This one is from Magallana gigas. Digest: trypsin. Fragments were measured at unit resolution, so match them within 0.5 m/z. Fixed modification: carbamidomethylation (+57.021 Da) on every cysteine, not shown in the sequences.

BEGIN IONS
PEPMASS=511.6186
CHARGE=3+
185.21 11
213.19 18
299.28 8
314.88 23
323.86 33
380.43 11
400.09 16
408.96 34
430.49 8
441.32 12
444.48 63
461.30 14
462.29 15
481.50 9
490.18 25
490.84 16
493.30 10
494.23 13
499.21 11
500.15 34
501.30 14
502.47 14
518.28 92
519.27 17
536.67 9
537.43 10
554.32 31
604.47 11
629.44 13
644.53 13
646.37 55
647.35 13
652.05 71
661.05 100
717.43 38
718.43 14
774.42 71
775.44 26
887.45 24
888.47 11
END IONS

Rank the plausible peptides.
LVLDLYGLQGNTAR
Confidence: near certain, 99%

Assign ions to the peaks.
185.21 a2 | 213.19 b2 | 323.86 y6^2 | 380.43 y7^2 | 408.96 y8^2 | 441.32 b4 | 444.48 b8^2 | 461.30 y4 | 490.18 y9^2 | 518.28 y5 | 519.27 y5 13C | 536.67 b10^2 | 554.32 b5 | 604.47 y11^2 | 644.53 b12^2 | 646.37 y6 | 647.35 y6 13C | 661.05 y12^2 | 717.43 b6 | 718.43 b6 13C | 774.42 b7 | 775.44 b7 13C | 887.45 b8 | 888.47 b8 13C

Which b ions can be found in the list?
b2, b4, b5, b6, b7, b8, b10 and b12.

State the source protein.
Neutral alpha-glucosidase AB (CGI_10028648, K1RB91), residues 78 to 91 (shared; other genes: 1).

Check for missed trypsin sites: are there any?
Count: 0.